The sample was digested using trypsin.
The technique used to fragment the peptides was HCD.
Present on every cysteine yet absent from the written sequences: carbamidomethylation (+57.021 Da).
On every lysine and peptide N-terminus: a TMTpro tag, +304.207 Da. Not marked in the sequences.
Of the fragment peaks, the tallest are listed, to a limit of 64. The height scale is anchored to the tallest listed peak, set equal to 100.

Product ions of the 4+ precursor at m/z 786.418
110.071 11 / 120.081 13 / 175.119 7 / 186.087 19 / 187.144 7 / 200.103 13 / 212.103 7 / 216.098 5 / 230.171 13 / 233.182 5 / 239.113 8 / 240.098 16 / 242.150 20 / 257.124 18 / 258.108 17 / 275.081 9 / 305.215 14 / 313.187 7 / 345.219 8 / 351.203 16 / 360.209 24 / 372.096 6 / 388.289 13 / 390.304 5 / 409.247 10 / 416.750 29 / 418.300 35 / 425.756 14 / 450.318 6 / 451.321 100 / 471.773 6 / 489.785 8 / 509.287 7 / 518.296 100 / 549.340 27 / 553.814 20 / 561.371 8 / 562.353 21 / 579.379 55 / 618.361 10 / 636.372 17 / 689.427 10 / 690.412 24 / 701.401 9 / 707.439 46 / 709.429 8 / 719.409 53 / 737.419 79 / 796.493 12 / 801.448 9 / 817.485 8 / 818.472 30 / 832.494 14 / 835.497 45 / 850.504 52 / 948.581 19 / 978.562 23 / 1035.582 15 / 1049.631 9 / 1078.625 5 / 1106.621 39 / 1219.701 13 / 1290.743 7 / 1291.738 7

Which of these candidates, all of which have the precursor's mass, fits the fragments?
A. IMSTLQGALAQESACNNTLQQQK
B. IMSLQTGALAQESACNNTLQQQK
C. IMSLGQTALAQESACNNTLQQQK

A, sequence IMSTLQGALAQESACNNTLQQQK. Matching the b and y ions to the spectrum gives 16 for A, 14 for B and 13 for C.

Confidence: firm, 99%
Fragment annotation: y1 451.321, y2 579.379, y3 707.439, y4 835.497, y5 948.581, y6 1049.631, b1 418.300, b2 549.340, b3 636.372, b4 737.419, b5 850.504, b6 978.562, b7 1035.582, b8 1106.621, b9 1219.701, b10 1290.743, y2-H2O 561.371, y2-NH3 562.353, y3-H2O 689.427, y3-NH3 690.412, y4-H2O 817.485, y4-NH3 818.472, b3-H2O 618.361, b4-H2O 719.409, b5-H2O 832.494, a1 390.304, a4 709.429, a8 1078.625, QG internal 186.087, AQ internal 200.103, NT internal 216.098, QE-H2O internal 240.098, LQ internal 242.150, QQ internal 257.124, QE internal 258.108, CN internal 275.081, LAQ internal 313.187, intact tag 305.215, b10 13C 1291.738